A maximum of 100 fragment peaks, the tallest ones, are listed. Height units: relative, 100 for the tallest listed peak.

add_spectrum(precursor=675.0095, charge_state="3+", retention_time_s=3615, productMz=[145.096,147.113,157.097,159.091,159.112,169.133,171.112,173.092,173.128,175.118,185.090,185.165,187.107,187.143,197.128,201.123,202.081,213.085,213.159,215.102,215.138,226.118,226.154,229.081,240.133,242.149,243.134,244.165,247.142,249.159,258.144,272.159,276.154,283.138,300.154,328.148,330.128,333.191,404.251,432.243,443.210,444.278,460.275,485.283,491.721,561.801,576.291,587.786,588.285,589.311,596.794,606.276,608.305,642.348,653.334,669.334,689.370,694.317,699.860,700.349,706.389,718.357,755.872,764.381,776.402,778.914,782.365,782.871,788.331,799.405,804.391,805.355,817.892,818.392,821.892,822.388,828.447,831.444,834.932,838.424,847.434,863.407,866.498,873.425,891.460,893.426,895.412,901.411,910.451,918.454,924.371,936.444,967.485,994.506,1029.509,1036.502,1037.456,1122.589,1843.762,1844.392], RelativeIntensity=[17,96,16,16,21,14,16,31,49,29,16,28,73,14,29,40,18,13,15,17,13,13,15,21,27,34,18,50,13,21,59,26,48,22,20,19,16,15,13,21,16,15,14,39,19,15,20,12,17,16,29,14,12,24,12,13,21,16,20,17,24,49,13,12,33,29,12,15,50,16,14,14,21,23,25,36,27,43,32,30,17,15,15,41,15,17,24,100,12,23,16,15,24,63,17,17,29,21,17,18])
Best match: AMREENGLKYIEEAIEK, very high, 99%
Modifications: none
Elemental formula: C87H143N23O30S
Intensity explained: 35%
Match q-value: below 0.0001
Protein match: Glutamine synthetase (GLUL, P15104)
Position in protein: 260-276
Organism: Homo sapiens
Ions assigned: 147.11 -> y1 | 276.15 -> y2 | 460.28 -> y4 | 589.31 -> y5 | 718.36 -> y6 | 831.44 -> y7 | 994.51 -> y8 | 1122.59 -> y9 | 561.80 -> y9(2+) | 788.33 -> b7 | 901.41 -> b8 | 1029.51 -> b9 | 596.79 -> b10(2+) | 653.33 -> b11(2+) | 782.37 -> b13(2+) | 817.89 -> b14(2+) | 258.14 -> y2-H2O | 700.35 -> y6-H2O | 967.49 -> y16-H2O(2+) | 587.79 -> b10-H2O(2+) | 588.29 -> b10-NH3(2+) | 873.43 -> a8 | 669.33 -> precursor-NH3(3+) | 330.13 -> int. EEA | 443.21 -> int. IEEA | 782.87 -> b13(2+) M+1 | 818.39 -> b14(2+) M+1

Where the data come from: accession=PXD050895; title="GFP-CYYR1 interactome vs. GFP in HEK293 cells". The sample comes from Homo sapiens. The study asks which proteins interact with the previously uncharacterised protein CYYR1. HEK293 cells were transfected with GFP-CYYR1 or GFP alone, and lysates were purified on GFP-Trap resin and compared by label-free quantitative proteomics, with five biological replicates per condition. Experimental condition: strain: HEK293; material: cell lysate; extract: GFP-Trap affinity pull-down. Peptides were produced with trypsin as the protease. The fragmentation method was HCD, and the measurements were made on Q Exactive HF-X.